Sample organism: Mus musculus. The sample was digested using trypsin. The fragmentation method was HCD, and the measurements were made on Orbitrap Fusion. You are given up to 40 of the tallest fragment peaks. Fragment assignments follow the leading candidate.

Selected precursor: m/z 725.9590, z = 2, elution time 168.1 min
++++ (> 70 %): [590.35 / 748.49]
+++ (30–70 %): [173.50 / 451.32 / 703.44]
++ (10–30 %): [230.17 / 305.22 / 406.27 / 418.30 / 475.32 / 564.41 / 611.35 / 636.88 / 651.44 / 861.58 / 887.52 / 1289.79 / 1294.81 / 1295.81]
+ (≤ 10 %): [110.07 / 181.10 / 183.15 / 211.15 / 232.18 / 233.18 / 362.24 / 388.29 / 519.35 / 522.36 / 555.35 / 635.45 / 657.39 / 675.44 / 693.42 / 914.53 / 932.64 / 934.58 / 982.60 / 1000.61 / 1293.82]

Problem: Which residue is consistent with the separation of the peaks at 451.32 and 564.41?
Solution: Observed difference: 113.09. Matching residue: leucine or isoleucine (L/I). Residue mass: 113.08.

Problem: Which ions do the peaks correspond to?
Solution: y1 +K(+304.21) (451.32) | y2 +I (564.41) | y3 +S (651.44) | y4 +P (748.49) | y5 +I (861.58) | b1 +(+304.21)-G (362.24) | b2 +L (475.32) | b3 +D (590.35) | b4 +I (703.44) | b6 +PS (887.52) | b7 +I (1000.61) | b7-H2O (982.60) | a4 (675.44) | internal IP-CO (183.15) | internal IP (211.15) | cleaved tag (305.22)

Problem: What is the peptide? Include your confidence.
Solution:
#1 (+304.21)-GLDIPSIK(+304.21)	99%

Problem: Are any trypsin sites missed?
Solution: The peptide contains none.

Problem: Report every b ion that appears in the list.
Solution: b1, b2, b3, b4, b6 and b7.

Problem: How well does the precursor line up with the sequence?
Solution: Calculation gives m/z 725.9599, hence an error of -1.2 ppm.